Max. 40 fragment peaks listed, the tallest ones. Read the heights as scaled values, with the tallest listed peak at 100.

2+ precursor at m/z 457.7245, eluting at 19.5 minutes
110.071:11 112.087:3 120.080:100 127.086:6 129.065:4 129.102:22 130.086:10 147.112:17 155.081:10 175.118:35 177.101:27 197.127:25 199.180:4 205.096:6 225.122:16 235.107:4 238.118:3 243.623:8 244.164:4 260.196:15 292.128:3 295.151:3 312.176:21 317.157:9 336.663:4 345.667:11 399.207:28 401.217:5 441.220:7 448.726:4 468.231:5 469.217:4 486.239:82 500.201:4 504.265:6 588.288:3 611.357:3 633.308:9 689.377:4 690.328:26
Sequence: [Glu->pyro-Glu]-ELGFSSHR
Assignment confidence: 0.75
Other contenders: something unlisted, probability 0.25
Explained peaks:
110.071: imm H
112.087: imm R-NH3
120.080: imm F
175.118: y1+
177.101: int. GF-CO
197.127: a2+
205.096: int. GF
225.122: b2+
235.107: y4-NH3++
243.623: y4++
292.128: int. GFS
295.151: y2-NH3+
312.176: y2+
317.157: y5++
336.663: y6-H2O++
345.667: y6++
399.207: y3+
468.231: y4-H2O+
469.217: y4-NH3+
486.239: y4+
633.308: y5+
690.328: y6+

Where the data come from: In terms of species, the sample is from Homo sapiens. The protein sample was treated with trypsin for digestion. The spectra come from Orbitrap Exploris 480, and fragmentation was by HCD.